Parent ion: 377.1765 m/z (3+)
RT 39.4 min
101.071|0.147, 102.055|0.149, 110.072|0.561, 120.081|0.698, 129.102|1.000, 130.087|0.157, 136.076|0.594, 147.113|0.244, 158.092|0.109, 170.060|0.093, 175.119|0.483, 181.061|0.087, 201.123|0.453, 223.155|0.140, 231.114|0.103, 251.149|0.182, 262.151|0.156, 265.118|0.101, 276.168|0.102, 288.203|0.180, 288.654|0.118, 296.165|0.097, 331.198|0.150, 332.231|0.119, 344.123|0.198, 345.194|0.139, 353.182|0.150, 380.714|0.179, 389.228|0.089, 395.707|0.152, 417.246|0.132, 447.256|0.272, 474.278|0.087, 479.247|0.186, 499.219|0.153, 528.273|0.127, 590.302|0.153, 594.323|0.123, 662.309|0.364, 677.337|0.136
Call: ENYEFN(+0.98)GKK (prob. 99%)
Theoretical neutral mass: 1128.5088 Da | Error: -1.0 ppm | Protein match: Long-chain fatty acid transport protein 2 (Slc27a2, O35488) | Residues: 533-541 | Measured neutral mass: 1128.508 Da | Stretches of unproven order: E1-E4, G7-K8
Peak identities: 147.113 y1; 332.231 y3; 447.256 y4; 594.323 y5; 129.102 y1-18; 130.087 y1-17; 353.182 y6-18^2; 102.055 a1; 120.081 immonium F; 136.076 immonium Y

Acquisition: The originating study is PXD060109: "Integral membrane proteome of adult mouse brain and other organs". Species sampled: Mus musculus. The peptides result from digestion with trypsin.